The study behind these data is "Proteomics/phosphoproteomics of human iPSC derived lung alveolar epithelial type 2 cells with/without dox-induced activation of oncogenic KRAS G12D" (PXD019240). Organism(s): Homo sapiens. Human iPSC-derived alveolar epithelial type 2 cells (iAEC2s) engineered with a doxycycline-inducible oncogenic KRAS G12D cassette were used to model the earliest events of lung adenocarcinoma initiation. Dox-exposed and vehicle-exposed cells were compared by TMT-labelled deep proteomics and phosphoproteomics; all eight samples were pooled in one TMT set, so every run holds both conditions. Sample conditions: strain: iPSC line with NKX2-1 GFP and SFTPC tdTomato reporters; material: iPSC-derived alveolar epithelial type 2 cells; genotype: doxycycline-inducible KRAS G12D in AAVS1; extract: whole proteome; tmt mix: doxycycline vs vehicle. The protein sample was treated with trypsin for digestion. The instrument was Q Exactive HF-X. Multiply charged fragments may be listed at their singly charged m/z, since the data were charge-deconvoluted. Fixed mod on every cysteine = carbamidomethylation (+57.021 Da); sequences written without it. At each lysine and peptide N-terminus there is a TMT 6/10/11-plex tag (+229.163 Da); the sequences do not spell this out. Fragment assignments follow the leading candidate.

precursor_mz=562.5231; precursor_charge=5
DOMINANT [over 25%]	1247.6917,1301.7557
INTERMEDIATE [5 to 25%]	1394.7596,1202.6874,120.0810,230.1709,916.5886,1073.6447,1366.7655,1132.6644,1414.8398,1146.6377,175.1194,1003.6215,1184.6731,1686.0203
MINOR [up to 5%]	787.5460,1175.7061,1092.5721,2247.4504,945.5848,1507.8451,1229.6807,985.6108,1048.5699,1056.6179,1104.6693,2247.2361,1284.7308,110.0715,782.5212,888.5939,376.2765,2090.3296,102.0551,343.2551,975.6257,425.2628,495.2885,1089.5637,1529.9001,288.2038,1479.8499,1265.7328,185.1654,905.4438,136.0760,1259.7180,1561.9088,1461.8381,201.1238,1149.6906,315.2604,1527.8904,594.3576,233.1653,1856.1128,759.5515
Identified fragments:
1247.6917,b7+
1301.7557,y8+
1394.7596,b8+
1202.6874,y7+
120.0810,immonium F
230.1709,whole tag
916.5886,b4+
1073.6447,y6+
1366.7655,a8+
1132.6644,b6+
1414.8398,y9+
175.1194,y1+
1003.6215,b5+
1184.6731,y7-H2O+
787.5460,b3+
945.5848,y5+
1507.8451,b9+
1229.6807,b7-H2O+
985.6108,b5-H2O+
1056.6179,y6-NH3+
1104.6693,a6+
1284.7308,y8-NH3+
110.0715,immonium H
782.5212,y4+
888.5939,a4+
102.0551,immonium E
343.2551,b1+
975.6257,a5+
425.2628,y3+
288.2038,y2+
1479.8499,a9+
136.0760,immonium Y
1561.9088,y10+
315.2604,a1+
759.5515,a3+
Best hit: ISKESEDFIVEQYKHLR, confident, 99%
Chemical formula: C119[13C]12H209N28[15N]3O36
Error: +0.0 ppm
Cleavages seen: 15 of 16
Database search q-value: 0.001
Organism: Homo sapiens
Stretches of unproven order: S2-K3